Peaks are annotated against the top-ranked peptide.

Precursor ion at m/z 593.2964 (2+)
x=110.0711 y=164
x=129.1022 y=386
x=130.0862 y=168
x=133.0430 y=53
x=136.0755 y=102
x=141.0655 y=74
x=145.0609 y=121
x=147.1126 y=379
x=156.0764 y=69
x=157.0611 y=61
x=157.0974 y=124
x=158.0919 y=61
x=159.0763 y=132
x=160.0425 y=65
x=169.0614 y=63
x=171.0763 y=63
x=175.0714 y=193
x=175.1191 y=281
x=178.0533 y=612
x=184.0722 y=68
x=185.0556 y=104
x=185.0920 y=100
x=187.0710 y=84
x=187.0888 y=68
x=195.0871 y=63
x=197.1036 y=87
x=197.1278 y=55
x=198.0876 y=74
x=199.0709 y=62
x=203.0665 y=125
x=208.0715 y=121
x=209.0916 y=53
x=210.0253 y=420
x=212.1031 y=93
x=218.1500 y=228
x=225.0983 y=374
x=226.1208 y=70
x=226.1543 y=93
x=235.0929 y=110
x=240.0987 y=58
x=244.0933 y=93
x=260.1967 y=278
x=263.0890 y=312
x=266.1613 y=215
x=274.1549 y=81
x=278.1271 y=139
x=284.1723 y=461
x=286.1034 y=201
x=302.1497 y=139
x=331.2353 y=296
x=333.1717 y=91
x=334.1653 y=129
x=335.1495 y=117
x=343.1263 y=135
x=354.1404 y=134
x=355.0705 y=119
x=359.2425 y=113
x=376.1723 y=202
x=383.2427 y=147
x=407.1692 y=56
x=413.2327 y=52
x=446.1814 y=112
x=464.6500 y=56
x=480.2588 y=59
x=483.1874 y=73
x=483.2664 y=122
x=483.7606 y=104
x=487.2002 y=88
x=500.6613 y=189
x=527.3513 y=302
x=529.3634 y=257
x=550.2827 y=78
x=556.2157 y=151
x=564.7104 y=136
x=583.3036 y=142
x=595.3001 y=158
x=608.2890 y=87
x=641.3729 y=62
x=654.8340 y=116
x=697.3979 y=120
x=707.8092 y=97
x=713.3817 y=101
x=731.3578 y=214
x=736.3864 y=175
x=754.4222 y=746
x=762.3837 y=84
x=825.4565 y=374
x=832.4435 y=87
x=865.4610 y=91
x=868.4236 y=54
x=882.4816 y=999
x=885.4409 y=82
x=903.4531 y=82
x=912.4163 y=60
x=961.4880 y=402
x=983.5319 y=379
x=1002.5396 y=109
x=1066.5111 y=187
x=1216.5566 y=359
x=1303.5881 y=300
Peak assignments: [(147.1126, "y1 +K"), (284.1723, "y2 +H"), (383.2427, "y3 +V"), (697.3979, "y6 +NSL"), (754.4222, "y7 +G"), (825.4565, "y8 +A"), (413.2327, "y8 2+"), (882.4816, "y9 +G"), (983.5319, "y10 +T"), (203.0665, "b2 +DS"), (129.1022, "y1-H2O"), (130.0862, "y1-NH3"), (266.1613, "y2-H2O"), (865.4610, "y9-NH3"), (483.2664, "y10-H2O 2+"), (483.7606, "y10-NH3 2+"), (185.0556, "b2-H2O"), (286.1034, "b3-H2O"), (343.1263, "b4-H2O"), (175.0714, "a2"), (110.0711, "imm H")]
Matches:
1. DSTGAGNSLVHK - 99%
Modified residues: none
Elemental formula: C48H80N16O19
Precursor error: -0.3 ppm
Share of listed intensity explained: 34%
Backbone bonds with an ion: 8 of 11
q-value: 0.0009
Source protein: Metal-response element-binding transcription factor 2 (Mtf2, Q02395)
Protein positions: 3-14
Taxon: Mus musculus
Measured neutral mass: 1184.578 Da
Order not shown by the fragments: D1-S2, N7-L9

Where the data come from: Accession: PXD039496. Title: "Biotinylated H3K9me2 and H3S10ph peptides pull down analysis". Origin (species): Mus musculus. The protein sample was treated with trypsin for digestion. The measurements were made on Orbitrap Fusion Lumos. Multiply charged fragments may be listed at their singly charged m/z, since the data were charge-deconvoluted.